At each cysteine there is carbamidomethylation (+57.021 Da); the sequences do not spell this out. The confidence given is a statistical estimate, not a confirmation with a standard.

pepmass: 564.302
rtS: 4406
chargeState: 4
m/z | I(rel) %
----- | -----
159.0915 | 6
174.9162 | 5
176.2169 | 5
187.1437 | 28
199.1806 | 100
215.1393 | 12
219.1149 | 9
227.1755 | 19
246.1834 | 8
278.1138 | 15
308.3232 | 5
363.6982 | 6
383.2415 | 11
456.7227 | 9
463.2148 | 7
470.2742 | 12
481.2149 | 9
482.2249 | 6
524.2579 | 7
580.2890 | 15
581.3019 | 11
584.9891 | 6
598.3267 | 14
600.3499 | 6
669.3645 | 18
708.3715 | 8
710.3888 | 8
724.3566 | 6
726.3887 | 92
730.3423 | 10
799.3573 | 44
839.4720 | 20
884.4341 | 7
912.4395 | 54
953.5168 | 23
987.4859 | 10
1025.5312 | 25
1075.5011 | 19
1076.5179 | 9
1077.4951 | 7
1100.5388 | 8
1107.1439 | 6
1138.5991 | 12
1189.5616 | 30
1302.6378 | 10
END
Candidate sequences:
#1 IISDVRPDEIYNLGAQSHVK, 0.99
Modifications: none | Intensity explained: 54% | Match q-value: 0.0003
Fragment matches:
  199.1806 a2
  726.3887 y7
  1025.5312 b9
  953.5168 y9
  839.4720 y8
  227.1755 b2
  669.3645 y6
  278.1138 internal YN
  598.3267 y5
  470.2742 y4
  1138.5991 b10
  383.2415 y3
  581.3019 y5-NH3
  246.1834 y2
  708.3715 b12(2+)
  884.4341 b16-NH3(2+)
  524.2579 y14(3+)
  363.6982 y7(2+)

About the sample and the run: The study's record names Ramazzottius varieornatus and Hypsibius exemplaris. Experimental condition: material: storage cells; treatment: starved 48 h. Cleaved with trypsin. Fragmentation by HCD; spectra measured on Orbitrap Exploris 480.